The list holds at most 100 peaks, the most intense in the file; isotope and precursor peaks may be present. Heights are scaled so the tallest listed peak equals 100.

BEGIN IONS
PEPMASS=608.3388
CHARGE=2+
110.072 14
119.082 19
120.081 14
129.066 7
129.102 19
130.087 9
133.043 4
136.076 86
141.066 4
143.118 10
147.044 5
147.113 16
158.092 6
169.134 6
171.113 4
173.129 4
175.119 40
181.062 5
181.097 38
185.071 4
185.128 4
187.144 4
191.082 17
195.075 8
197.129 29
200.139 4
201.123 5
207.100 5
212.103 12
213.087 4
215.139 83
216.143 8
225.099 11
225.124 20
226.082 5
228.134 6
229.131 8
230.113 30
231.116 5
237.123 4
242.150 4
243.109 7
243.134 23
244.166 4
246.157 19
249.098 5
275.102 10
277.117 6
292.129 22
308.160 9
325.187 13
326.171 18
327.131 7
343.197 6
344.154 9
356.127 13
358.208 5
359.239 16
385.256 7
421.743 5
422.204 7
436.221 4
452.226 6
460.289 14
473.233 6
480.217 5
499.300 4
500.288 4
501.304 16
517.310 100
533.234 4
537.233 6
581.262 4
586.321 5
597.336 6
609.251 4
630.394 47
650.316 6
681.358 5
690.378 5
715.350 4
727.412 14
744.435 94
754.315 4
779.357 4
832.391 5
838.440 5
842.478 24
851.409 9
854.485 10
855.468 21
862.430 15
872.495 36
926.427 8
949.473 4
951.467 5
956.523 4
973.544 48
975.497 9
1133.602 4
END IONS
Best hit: ELTQNLGTIAR (confidence 0.99)
Chemical formula: C51H90N16O18
Intensity explained: 55%
Backbone bonds with an ion: 9 of 10
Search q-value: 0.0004
Cleavage: one end was not made by the enzyme
Order not fixed by the main ion series: E1-L2
Peak annotations: 517.310 [y5+] | 744.435 [y7+] | 215.139 [a2+] | 973.544 [y9+] | 630.394 [y6+] | 175.119 [y1+] | 872.495 [y8+] | 230.113 [int TQ] | 243.134 [b2+] | 855.468 [y8-NH3+] | 225.124 [b2-H2O+] | 246.157 [y2+] | 326.171 [b3-H2O+] | 359.239 [y3+] | 460.289 [y4+] | 727.412 [y7-NH3+] | 325.187 [int LTQ-H2O] | 212.103 [int TQ-H2O] | 854.485 [y8-H2O+] | 143.118 [int LG-CO] | 344.154 [int TQN] | 229.131 [y2-NH3+] | 216.143 [a2+ M+1] | 243.109 [int QN] | 158.092 [y1-NH3+] | 228.134 [int NL] | 343.197 [int LTQ] | 681.358 [b6-H2O+] | 231.116 [int TQ M+1] | 499.300 [y5-H2O+] | 171.113 [int LG] | 185.128 [int IA] | 956.523 [y9-NH3+] | 200.139 [int NL-CO] | 500.288 [y5-NH3+]

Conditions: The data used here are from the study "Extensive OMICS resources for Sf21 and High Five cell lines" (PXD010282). Organisms in this study: Spodoptera frugiperda and Trichoplusia ni. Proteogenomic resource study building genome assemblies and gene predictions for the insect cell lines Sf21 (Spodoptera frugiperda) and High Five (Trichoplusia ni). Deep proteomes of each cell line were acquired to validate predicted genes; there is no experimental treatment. The sample: strain: Sf21; material: cells; extract: tryptic peptides, high pH reversed-phase prefractionated; method: MaxQuant Andromeda peak list, HCD FTMS. Digestion protease: trypsin. Where isotope peaks gave a fragment's charge, it was converted to its singly charged m/z.